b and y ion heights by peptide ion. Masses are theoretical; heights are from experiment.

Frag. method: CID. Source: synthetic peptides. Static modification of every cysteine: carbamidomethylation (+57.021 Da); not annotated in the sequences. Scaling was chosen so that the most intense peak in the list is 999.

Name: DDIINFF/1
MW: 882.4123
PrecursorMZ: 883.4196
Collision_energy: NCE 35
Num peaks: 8
313.155 10 y2
344.145 60 b3
427.198 60 y3
457.229 70 b4
540.282 50 y4
571.272 100 b5
653.366 10 y5
718.341 999 b6

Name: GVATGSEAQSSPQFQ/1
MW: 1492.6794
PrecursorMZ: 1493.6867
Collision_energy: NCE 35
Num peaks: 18
519.256 387 y4
602.278 31 b7
606.288 163 y5
673.315 71 b8
693.320 71 y6
801.374 275 b9
821.379 255 y7
888.406 143 b10
892.416 316 y8
975.438 918 b11
1021.458 61 y9
1072.491 41 b12
1108.491 51 y10
1165.512 204 y11
1200.549 275 b13
1266.560 316 y12
1337.597 438 y13
1347.618 999 b14

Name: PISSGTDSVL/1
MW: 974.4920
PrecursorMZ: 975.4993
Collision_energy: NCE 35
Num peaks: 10
298.176 58 b3
385.208 58 b4
442.230 72 b5
534.277 14 y5
543.277 101 b6
658.304 999 b7
678.330 116 y7
745.336 275 b8
765.362 290 y8
844.405 999 b9

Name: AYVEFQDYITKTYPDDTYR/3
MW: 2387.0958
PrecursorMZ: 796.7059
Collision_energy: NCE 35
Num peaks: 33
235.108 20 b2
334.176 30 b3
383.672 130 y6²⁺
439.230 20 y3
463.219 30 b4
465.204 30 y7²⁺
554.257 20 y4
579.775 40 y9²⁺
610.287 30 b5
630.299 50 y10²⁺
669.284 30 y5
679.835 40 b11²⁺
686.841 30 y11²⁺
730.359 150 b12²⁺
738.346 30 b6
766.337 999 y6
768.372 100 y12²⁺
811.891 40 b13²⁺
825.886 30 y13²⁺
853.373 20 b7
889.915 110 y14²⁺
929.400 110 y7
963.449 280 y15²⁺
1016.436 20 b8
1025.968 10 b17²⁺
1027.971 430 y16²⁺
1030.448 50 y8
1077.505 400 y17²⁺
1129.520 50 b9
1230.568 40 b10
1358.663 10 b11
1459.710 20 b12
1622.774 30 b13

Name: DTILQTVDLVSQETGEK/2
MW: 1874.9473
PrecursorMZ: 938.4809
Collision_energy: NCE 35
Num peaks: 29
330.166 30 b3
333.177 40 y3
434.225 80 y4
443.250 40 b4
563.267 120 y5
571.309 40 b5
672.356 60 b6
691.326 160 y6
717.360 20 y13²⁺
771.425 140 b7
773.902 50 y14²⁺
778.358 999 y7
830.444 20 y15²⁺
877.426 260 y8
886.452 50 b8
990.510 130 y9
999.536 120 b9
1098.604 390 b10
1105.537 559 y10
1185.636 100 b11
1204.606 150 y11
1305.653 250 y12
1313.695 30 b12
1433.712 130 y13
1442.737 70 b13
1543.785 100 b14
1546.796 30 y14
1600.807 20 b15
1729.849 100 b16

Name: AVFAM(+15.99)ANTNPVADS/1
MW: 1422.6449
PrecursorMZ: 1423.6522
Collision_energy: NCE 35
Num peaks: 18
488.235 70 y5
536.254 70 b5
602.278 60 y6
607.291 110 b6
703.326 40 y7
721.334 150 b7
817.369 70 y8
822.381 240 b8
888.406 120 y9
936.424 899 b9
1033.477 130 b10
1035.441 120 y10
1106.478 150 y11
1132.546 769 b11
1203.583 719 b12
1253.547 300 y12
1318.610 999 b13
1352.615 10 y13

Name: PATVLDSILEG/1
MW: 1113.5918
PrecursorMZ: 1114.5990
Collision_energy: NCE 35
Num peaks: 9
369.213 30 b4
482.297 70 b5
597.324 430 b6
684.356 120 b7
746.393 30 y7
797.440 360 b8
845.461 10 y8
910.524 519 b9
1039.567 999 b10

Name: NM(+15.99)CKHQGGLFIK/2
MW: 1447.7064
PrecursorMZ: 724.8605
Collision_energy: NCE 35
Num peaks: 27
260.197 42 y2
262.086 104 b2
407.265 104 y3
408.168 62 b6²⁺
422.116 83 b3
465.189 62 b8²⁺
514.306 42 y9²⁺
520.349 42 y4
521.732 62 b9²⁺
550.211 229 b4
577.371 83 y5
594.321 479 y10²⁺
595.266 437 b10²⁺
634.392 416 y6
651.808 999 b11²⁺
667.839 187 y11²⁺
687.270 62 b5
762.451 208 y7
815.329 375 b6
872.350 42 b7
899.510 812 y8
929.372 62 b8
1027.605 104 y9
1042.456 187 b9
1187.635 187 y10
1189.524 187 b10
1302.608 62 b11

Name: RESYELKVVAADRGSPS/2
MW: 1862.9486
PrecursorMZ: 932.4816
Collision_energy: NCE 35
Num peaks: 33
286.151 31 b2
373.183 31 b3
430.217 16 y9²⁺
503.257 812 y5
536.246 78 b4
600.341 62 y12²⁺
618.284 78 y6
623.843 31 b11²⁺
665.289 421 b5
681.357 47 b12²⁺
689.321 62 y7
759.407 468 b13²⁺
760.358 187 y8
778.373 187 b6
787.918 125 b14²⁺
789.910 62 y15²⁺
831.434 328 b15²⁺
854.431 78 y16²⁺
859.427 281 y9
879.960 890 b16²⁺
906.468 328 b7
958.495 234 y10
1005.536 156 b8
1086.590 156 y11
1104.605 140 b9
1175.642 94 b10
1199.674 500 y12
1246.679 109 b11
1328.717 47 y13
1361.706 999 b12
1491.780 47 y14
1578.812 125 y15
1707.855 78 y16